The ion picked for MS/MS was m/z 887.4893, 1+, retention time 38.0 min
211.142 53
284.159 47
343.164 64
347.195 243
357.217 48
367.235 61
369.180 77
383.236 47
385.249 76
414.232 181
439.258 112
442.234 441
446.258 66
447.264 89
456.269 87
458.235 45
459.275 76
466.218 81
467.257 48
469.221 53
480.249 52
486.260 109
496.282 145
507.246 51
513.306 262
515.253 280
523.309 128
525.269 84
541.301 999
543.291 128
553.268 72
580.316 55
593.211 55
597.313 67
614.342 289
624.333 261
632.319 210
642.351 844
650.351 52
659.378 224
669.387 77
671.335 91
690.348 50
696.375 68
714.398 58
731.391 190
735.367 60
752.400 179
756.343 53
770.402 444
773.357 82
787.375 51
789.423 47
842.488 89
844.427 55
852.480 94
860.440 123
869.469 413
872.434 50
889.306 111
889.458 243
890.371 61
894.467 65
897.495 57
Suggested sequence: GVVGEVTQV
Confidence: almost certain, 99%
Other contenders: none
Molecular formula: C38H66N10O14
Calculated mass: 886.4760 Da
Precursor error: +6.8 ppm
Matched intensity: 52%
Bond coverage: 6 of 8
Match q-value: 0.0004
Source protein: Protein mono-ADP-ribosyltransferase PARP12 (PARP12, Q9H0J9)
Protein positions: 5-13
Residues the ladder does not order: G1-V2, G4-E5
Fragment assignments:
541.301,b6
642.351,b7
770.402,b8
442.234,b5
869.469,precursor-H2O
513.306,a6
624.333,b7-H2O
347.195,y3
632.319,y6
731.391,y7
414.232,a5
752.400,b8-H2O
446.258,y4

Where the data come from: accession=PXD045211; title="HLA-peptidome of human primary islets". Organism(s): Homo sapiens. Islets lysed by bead beating in IGEPAL buffer; HLA-I complexes immunoprecipitated with W6/32 beads, peptides acid-eluted, 5 kDa filtered, C18 cleaned; nanoElute Aurora C18 60 min gradient on timsTOF SCP, DDA-PASEF. Recorded for this sample: material: pancreatic islets; clinical group: non-diabetic donor; treatment: none (untreated); extract: HLA class I-bound peptides (W6/32 immunoprecipitation). Undigested sample; no protease applied. The spectra were recorded on timsTOF SCP.